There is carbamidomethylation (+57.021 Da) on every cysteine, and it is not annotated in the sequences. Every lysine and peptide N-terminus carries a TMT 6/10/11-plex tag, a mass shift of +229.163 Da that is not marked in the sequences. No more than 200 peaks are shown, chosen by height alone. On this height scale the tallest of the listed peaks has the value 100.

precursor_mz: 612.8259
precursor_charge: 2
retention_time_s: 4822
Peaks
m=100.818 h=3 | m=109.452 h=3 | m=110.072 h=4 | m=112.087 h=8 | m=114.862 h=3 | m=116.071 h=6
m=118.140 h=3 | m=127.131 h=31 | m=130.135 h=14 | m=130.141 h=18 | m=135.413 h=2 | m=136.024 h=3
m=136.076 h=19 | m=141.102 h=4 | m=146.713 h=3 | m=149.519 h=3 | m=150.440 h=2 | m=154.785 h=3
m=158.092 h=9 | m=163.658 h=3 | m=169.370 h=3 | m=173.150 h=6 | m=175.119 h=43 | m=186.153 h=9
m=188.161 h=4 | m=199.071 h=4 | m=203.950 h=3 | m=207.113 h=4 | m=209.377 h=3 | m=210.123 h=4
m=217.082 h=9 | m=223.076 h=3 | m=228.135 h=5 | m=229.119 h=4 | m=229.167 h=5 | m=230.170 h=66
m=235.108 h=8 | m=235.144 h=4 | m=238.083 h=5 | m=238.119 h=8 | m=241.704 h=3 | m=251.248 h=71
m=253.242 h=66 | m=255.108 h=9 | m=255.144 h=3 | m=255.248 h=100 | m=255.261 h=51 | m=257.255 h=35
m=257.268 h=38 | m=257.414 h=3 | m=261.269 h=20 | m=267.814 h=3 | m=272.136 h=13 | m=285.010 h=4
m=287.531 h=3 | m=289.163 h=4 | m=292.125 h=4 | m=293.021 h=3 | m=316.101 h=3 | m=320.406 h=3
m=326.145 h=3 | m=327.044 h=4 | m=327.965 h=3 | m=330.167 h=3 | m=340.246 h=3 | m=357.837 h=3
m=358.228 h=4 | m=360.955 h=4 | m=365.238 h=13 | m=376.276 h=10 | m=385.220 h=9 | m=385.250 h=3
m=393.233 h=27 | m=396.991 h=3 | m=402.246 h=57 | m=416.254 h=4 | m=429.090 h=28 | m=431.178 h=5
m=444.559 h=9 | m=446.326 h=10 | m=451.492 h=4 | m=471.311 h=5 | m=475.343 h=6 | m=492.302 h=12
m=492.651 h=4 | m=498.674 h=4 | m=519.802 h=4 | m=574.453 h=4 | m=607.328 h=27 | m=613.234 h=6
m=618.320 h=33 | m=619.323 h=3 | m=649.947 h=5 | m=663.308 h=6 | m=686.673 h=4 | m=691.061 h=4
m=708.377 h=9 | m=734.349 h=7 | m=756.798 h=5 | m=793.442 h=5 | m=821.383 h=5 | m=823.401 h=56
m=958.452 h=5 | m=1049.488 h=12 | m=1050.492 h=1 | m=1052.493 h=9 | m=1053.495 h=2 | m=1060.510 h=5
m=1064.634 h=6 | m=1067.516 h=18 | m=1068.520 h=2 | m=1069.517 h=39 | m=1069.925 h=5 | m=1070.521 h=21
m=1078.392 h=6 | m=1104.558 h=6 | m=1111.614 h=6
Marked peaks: y1 +R at 175.119, y2 +N at 289.163, y3 +L at 402.246, y5 +TD at 618.320, b1 +Y at 393.233, b2 +V at 492.302, b3 +D at 607.328, b4 +T at 708.377, b5 +D at 823.401, y1-NH3 at 158.092, y2-NH3 at 272.136, y3-NH3 at 385.220, a1 at 365.238, internal-TDL at 330.167, internal-VDTD at 431.178, R-NH3 immonium at 112.087, Y immonium at 136.076, whole tag at 230.170, tag reporter at 127.131, tag reporter at 130.135, tag reporter at 130.141, y5 13C at 619.323
Candidate: YVDTDLNR - firm
PTMs: only the fixed ones; Formula: C50[13C]4H86N13[15N]O18; Theoretical neutral mass: 1223.6349 Da; Precursor error: +1.9 ppm; Explained intensity: 36%; Bond coverage: 7 of 7; Protein: Aspartoacylase (A0A3Q2CDL6); Residues: 69-76; Order not shown by the fragments: none

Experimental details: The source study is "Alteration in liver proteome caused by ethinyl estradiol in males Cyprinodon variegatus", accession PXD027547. Origin (species): Cyprinodon variegatus. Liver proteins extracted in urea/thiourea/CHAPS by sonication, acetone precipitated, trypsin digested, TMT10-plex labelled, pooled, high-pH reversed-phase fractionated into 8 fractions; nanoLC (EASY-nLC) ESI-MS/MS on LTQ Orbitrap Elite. Conditions of this sample: run type: fraction series; material: liver; sex: male; TMT mix: 5 ethinyl estradiol 100 ng/L pools and 5 solvent control (DMSO) pools; time: 7 days exposure. Proteolytic enzyme: trypsin. Which instrument? LTQ Orbitrap Elite.